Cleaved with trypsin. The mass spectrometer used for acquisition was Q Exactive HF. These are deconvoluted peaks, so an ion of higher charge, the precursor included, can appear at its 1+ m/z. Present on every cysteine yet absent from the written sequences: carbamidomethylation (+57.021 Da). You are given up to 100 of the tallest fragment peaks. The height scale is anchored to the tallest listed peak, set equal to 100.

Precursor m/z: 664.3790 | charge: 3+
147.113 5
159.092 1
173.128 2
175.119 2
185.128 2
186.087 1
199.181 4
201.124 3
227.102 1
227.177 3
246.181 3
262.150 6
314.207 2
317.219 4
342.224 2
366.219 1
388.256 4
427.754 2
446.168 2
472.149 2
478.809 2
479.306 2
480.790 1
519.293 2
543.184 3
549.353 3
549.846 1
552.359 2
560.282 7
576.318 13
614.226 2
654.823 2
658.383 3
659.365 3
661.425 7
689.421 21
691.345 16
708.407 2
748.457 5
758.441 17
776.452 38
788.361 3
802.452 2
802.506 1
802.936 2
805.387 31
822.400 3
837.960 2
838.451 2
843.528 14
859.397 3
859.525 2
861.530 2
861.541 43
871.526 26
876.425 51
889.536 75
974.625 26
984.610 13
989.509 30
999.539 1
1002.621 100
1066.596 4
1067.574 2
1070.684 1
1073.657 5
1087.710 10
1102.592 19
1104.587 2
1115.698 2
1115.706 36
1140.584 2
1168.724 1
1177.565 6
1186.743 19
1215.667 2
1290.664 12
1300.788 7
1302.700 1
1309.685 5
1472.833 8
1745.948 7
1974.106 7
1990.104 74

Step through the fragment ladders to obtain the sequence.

Neutral mass 1990.115 Da (precursor m/z 664.3790, 3+).

y ladder, read from the C-terminal end, beginning with water plus a proton (19.018):
y1 147.113: +128.095 = K
y2 246.181: +99.068 = V
y3 317.219: +71.038 = A
y4 388.256: +71.037 = A
y5 519.293: +131.037 = M
y6 576.318: +57.025 = G
y7 691.345: +115.027 = possibly D
y8 805.387: +114.042 = N
y9 876.425: +71.038 = A
y10 989.509: +113.084 = L/I
y11 1102.592: +113.083 = L/I
y12 1215.667: +113.075 = L/I
y13 1302.700: +87.033 = S
How far from the last y ion to MH+? 688.42 = a gap, not read here

Take a proton (1.007) as the start and read the b series from the N-terminus:
b? 342.224: +341.217 = a gap, not read here
b? 552.359: +210.135 = perhaps L/I + P (order unknown)
b? 689.421: +137.062 = H
b? 776.452: +87.031 = S
b? 889.536: +113.084 = L/I
b? 1002.621: +113.085 = L/I
b? 1115.706: +113.085 = L/I
b? 1186.743: +71.037 = A
b? 1300.788: +114.045 = N
b? 1472.833: +172.045 = perhaps D + G (order unknown)
b? 1745.948: +273.115 = perhaps C(+57.02) + L/I, or S + W (order unknown)
Subtracting water and the last b ion from MH+: 227.16 = perhaps K + V (order unknown)

These singly charged ions give only part of the sequence: [gap 341.217][gap 210.135]HSLLLAN[gap 115.027]GMAAVK. Mass does not tell L from I, so L stands for either.

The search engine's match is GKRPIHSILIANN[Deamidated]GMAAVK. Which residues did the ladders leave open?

341.217 Da is GKR, whose residues add up to 341.218.
210.135 Da is PI, whose residues add up to 210.137.
115.027 Da is N[Deamidated], whose residues add up to 115.027.
Peptide mass: 1990.115 Da (calculated).

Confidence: very strong
Peak labels: y1 147.113, y2 246.181, y3 317.219, y4 388.256, y5 519.293, y6 576.318, y7 691.345, y8 805.387, y9 876.425, y10 989.509, y11 1102.592, y12 1215.667, y13 1302.700, b3 342.224, b5 552.359, b6 689.421, b7 776.452, b8 889.536, b9 1002.621, b10 1115.706, b11 1186.743, b12 1300.788, b13++ 708.407, b14 1472.833, b16++ 837.960, b17 1745.948, y8-NH3 788.361, y9-NH3 859.397, b7-H2O 758.441, b8-H2O 871.526, b9-H2O 984.610, b10-H2O++ 549.353, b10-NH3++ 549.846, b11-H2O 1168.724, a6 661.425, a7 748.457, a8 861.541, a9 974.625, a10 1087.710, int(SI-CO) 173.128, int(IA) 185.128, int(AN) 186.087, int(IL-CO) 199.181, int(SI) 201.124, int(IL) 227.177, int(SIL) 314.207